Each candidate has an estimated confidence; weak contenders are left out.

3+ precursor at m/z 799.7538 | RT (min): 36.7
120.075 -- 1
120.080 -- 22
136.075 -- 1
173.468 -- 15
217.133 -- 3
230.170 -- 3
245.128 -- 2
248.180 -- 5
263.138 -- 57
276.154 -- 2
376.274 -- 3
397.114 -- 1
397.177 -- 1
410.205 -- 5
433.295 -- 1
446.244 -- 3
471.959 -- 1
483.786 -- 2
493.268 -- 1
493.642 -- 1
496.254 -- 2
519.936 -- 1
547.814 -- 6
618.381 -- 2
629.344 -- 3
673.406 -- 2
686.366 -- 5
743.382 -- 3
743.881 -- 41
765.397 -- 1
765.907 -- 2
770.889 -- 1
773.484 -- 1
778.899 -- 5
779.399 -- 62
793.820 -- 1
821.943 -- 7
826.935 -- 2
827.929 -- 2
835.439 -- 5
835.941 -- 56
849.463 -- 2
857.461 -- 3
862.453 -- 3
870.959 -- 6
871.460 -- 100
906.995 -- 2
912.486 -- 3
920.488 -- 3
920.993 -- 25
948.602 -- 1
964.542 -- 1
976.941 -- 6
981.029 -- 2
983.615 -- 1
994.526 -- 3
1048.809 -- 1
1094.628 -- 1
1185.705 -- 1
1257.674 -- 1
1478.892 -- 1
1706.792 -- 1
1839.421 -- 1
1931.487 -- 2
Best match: (tmt)-TDK(tmt)YQYNDALAVFFPF, high
Mods: a TMT 6/10/11-plex tag on the N-terminus and a TMT 6/10/11-plex tag on K3 | Calculated monoisotopic mass: 2396.2458 Da | Precursor mass error: -2.6 ppm | Matched intensity: 80% | Backbone bonds with an ion: 12 of 15 | From protein: Putative nicotinamide mononucleotide transmembrane transporter protein (CTHT_0050380, G0SD11) | Protein's organism: Chaetomium thermophilum | Termini: one end was not made by the enzyme | Stretches of unproven order: T1-D2, K3-Y4, P15-F16
Peaks accounted for: 263.14: y(2); 410.21: y(3); 446.24: b(2); 483.79: b(4)(2+); 1094.63: b(5); 547.81: b(5)(2+); 1257.67: b(6); 629.34: b(6)(2+); 686.37: b(7)(2+); 743.88: b(8)(2+); 779.40: b(9)(2+); 835.94: b(10)(2+); 871.46: b(11)(2+); 920.99: b(12)(2+); 994.53: b(13)(2+); 245.13: y(2)-18; 770.89: b(9)-17(2+); 826.94: b(10)-18(2+); 862.45: b(11)-18(2+); 912.49: b(12)-17(2+); 120.08: Imm-F; 136.08: Imm-Y; 230.17: whole tag

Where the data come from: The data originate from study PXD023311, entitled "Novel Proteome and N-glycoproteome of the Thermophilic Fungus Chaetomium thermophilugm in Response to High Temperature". Species: Thermochaetoides thermophila. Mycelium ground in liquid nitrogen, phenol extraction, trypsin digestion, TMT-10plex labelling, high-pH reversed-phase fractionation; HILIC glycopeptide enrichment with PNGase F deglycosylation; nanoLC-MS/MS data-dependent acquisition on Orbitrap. Experimental condition: strain: CGMCC 3.17990; material: mycelium; medium: CCM medium; time: 3 days growth; temperature: 30, 50 and 55 °C mixed in one TMT set; fraction: 16. The peptides result from digestion with trypsin. Instrument: Q Exactive Plus (fragmentation by HCD).